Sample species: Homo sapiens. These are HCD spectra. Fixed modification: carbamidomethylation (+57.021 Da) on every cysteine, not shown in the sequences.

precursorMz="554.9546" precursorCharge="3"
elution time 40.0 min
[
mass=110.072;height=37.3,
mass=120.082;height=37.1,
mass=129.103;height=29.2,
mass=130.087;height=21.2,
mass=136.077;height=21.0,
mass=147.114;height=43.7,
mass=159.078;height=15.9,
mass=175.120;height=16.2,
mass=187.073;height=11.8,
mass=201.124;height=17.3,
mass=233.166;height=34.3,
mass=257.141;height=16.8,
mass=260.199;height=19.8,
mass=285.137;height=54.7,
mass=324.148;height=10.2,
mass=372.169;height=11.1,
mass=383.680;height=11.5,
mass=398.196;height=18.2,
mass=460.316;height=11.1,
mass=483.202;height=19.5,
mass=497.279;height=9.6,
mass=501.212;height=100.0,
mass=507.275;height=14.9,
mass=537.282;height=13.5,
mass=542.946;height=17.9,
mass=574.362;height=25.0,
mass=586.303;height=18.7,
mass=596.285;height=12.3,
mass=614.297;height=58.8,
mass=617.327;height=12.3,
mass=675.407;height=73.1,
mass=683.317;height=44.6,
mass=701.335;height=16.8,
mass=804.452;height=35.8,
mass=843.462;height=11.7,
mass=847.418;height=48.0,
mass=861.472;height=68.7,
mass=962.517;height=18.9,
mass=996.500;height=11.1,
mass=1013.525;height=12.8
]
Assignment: HFSELSTGETNSLIK (prob. 0.99)
Elemental formula: C72H115N19O26 | Matched intensity: 77% | Cleavages seen: 12 of 14 | Taxon: Homo sapiens | Observed mass: 1661.842 Da | Stretches of unproven order: H1-F2, S12-L13
What each peak is:
147.114 → y1
260.199 → y2
460.316 → y4
574.362 → y5
675.407 → y6
804.452 → y7
861.472 → y8
962.517 → y9
285.137 → b2
372.169 → b3
501.212 → b4
614.297 → b5
701.335 → b6
129.103 → y1-18
130.087 → y1-17
843.462 → y8-18
483.202 → b4-18
596.285 → b5-18
683.317 → b6-18
257.141 → a2
586.303 → a5
159.078 → TG internal
187.073 → GE internal
201.124 → LS internal
110.072 → imm H
120.082 → imm F